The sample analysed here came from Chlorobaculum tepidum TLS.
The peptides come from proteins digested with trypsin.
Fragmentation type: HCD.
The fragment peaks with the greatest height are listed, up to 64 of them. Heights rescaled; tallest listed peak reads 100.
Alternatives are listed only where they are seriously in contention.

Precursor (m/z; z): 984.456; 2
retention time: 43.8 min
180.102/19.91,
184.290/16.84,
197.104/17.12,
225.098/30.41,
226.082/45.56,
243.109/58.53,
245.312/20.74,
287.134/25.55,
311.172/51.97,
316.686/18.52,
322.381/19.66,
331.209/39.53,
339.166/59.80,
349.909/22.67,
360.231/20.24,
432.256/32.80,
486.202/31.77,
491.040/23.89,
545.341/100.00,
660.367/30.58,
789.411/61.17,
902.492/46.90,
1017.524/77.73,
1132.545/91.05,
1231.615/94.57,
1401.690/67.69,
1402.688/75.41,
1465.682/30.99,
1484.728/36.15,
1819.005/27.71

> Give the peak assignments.
y5 = 545.341, y11 = 1231.615, y10 = 1132.545, y9 = 1017.524, y13-CH4SO+i = 1402.688, y13-CH4SO = 1401.690, y7 = 789.411, b3-NH3 = 339.166, b2 = 243.109, y8 = 902.492, b2-NH3 = 226.082, y3 = 331.209, y4 = 432.256, b4-NH3 = 486.202, y13 = 1465.682, y6 = 660.367, b2-H2O = 225.098

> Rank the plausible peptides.
* QNIM[+15.9949]SM[+15.9949]VDDIEDLTGVR (confidence 99%)

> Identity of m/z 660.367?
m/z 660.367: y6, the last 6 residues (DLTGVR), charge 1+.